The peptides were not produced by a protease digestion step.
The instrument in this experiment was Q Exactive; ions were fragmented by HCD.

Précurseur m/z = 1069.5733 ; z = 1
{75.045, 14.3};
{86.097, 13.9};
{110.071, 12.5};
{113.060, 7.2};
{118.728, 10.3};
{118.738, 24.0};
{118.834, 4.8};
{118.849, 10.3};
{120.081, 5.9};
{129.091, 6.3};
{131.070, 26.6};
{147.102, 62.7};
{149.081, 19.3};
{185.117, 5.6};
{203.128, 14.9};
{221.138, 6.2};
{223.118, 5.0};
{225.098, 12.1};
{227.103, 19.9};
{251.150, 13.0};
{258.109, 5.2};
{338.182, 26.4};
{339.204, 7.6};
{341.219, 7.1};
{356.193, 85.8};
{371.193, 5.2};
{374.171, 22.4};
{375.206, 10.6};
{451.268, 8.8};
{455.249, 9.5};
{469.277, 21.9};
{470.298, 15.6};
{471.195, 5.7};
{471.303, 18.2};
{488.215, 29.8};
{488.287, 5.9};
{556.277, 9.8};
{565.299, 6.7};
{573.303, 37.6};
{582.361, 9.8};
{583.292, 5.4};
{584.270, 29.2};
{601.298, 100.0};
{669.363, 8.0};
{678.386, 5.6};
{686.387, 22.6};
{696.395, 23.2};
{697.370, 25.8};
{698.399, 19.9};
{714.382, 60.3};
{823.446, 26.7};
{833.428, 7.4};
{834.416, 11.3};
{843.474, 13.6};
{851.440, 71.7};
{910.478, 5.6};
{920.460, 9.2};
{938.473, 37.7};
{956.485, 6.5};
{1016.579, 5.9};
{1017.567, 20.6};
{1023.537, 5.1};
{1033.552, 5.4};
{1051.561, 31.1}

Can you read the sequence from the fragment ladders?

The precursor's neutral mass is 1068.566 Da, given m/z 1069.5733 and charge 1+.

Starting from water plus a proton (19.018), the y series reads from the C-terminus:
y ion 356.193: +337.175 = an unassigned stretch
y ion 469.277: +113.084 = L/I
y ion 582.361: +113.084 = L/I
y ion 843.474: +261.113 = a gap that may be F + N (this step gives no order)
MH+ - last y ion: 226.10 = a gap that may be E + P (this step gives no order)

The b-ion series, read from the N-terminus, with a start of 1.007 (one proton):
b2 227.103: +226.096 = a gap that may be E + P (this step gives no order)
b3 374.171: +147.068 = F
b4 488.215: +114.044 = N
b5 601.298: +113.083 = L/I
b6 714.382: +113.084 = L/I
b7 851.440: +137.058 = H
b8 938.473: +87.033 = S
End of the b ladder to MH+ - H2O: 113.09 = L/I

That gives <226.096>FNLLHSL; these steps do not settle the rest. Mass does not tell L from I, so L stands for either.

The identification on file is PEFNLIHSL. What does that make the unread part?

PE weighs 226.095, for the gap of 226.096.
Calculated mass 1068.560 Da; observed 1068.566 Da.

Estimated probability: 99%
Peaks accounted for:
imm L/I	86.10
imm H	110.07
imm F	120.08
int. HS	225.10
b2	227.10
int. IH	251.15
y3-H2O	338.18
int. NLI	341.22
y3	356.19
b3	374.17
int. FNL	375.21
y4-H2O	451.27
y4	469.28
b4	488.22
int. FNLI	488.29
a5	573.30
y5	582.36
b5-H2O	583.29
b5-NH3	584.27
b5	601.30
a6	686.39
b6	714.38
a7	823.45
b7-H2O	833.43
b7-NH3	834.42
y7	843.47
b7	851.44
a8	910.48
b8-H2O	920.46
b8	938.47
prec-H2O	1051.56